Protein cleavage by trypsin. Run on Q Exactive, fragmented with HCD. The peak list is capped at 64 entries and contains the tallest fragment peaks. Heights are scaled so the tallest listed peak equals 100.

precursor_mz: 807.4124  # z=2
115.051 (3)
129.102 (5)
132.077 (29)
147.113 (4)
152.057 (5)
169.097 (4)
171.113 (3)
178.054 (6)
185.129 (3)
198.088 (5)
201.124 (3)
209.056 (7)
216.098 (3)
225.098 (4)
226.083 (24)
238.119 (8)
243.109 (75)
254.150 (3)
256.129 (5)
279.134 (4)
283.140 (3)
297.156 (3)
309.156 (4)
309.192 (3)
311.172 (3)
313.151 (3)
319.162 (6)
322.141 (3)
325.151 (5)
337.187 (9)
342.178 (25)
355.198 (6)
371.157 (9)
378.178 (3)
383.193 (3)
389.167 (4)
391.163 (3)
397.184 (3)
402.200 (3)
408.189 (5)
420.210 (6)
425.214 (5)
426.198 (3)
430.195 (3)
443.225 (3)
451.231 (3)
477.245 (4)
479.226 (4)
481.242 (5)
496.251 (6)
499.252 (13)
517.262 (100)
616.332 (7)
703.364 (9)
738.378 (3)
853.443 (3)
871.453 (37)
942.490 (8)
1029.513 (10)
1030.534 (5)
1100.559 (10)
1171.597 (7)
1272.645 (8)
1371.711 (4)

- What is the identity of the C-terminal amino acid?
  Lysine, K.

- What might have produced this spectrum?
  NQVTAASAPASVPTGDK
Posterior probability: 0.99

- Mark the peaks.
  517.262 is y5, 243.109 is b2, 871.453 is y9, 342.178 is b3, 226.083 is b2-NH3, 499.252 is y5-H2O, 1100.559 is y12, 1029.513 is y11, 371.157 is internal PTGD, 703.364 is y7, 1272.645 is y14, 238.119 is internal SAP-H2O, 942.490 is y10, 616.332 is y6, 1171.597 is y13, 496.251 is b5-H2O, 319.162 is y3, 420.210 is y4, 355.198 is internal PASV, 256.129 is internal SAP, 325.151 is b3-NH3, 425.214 is b4-H2O, 129.102 is y1-H2O, 147.113 is y1, 169.097 is internal AP, 1371.711 is y15, 225.098 is b2-H2O, 443.225 is b4, 426.198 is b4-NH3, 853.443 is y9-H2O, 201.124 is internal VT, 402.200 is y4-H2O

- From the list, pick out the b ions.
  b2, b3 and b4.

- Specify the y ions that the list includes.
  y1, y3, y4, y5, y6, y7, y9, y10, y11, y12, y13, y14 and y15.